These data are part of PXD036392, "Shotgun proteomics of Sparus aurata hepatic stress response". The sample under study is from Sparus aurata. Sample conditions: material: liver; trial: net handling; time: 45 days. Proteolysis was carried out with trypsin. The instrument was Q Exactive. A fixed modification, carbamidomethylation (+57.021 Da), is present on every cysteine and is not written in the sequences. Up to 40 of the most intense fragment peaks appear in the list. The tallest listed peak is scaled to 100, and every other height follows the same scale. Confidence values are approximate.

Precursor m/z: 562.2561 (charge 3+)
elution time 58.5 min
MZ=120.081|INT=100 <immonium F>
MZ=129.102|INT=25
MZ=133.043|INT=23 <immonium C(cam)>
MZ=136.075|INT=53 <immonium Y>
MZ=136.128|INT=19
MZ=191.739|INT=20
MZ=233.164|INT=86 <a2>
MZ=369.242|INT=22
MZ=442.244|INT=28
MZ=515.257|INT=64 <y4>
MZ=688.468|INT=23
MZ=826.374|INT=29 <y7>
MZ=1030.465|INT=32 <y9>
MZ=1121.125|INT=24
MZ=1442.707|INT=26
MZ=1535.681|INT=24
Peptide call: FLYACGFSSHPNER - 60%
Neutral mass: 1683.746 Da